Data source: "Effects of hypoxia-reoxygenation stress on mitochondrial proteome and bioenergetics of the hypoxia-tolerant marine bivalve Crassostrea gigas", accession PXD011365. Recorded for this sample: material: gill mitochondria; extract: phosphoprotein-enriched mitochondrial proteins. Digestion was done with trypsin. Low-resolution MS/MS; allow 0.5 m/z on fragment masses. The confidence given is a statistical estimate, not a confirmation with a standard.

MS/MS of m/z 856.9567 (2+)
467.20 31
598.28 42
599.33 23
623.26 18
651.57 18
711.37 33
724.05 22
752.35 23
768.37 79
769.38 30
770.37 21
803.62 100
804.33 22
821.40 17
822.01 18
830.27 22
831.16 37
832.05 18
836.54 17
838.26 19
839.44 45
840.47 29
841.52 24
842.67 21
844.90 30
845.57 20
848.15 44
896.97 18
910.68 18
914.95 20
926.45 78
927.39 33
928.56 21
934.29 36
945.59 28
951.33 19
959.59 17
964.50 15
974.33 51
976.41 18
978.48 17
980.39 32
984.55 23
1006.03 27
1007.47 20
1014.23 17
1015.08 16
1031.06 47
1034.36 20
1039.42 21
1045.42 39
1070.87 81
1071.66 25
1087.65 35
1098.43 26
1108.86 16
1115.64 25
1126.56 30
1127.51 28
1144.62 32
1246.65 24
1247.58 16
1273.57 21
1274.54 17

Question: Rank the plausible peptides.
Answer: VLNIFSLASGLMYER (99%)

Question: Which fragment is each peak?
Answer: {"467.20": "y3", "598.28": "y4", "711.37": "y5", "768.37": "y6", "926.45": "y8", "1039.42": "y9", "1126.56": "y10", "1273.57": "y11", "945.59": "b9", "1115.64": "b11", "1246.65": "b12", "984.55": "b10-H2O", "848.15": "parent-H2O++", "769.38": "y6 isotope", "927.39": "y8 isotope", "1247.58": "b12 isotope", "1274.54": "y11 isotope"}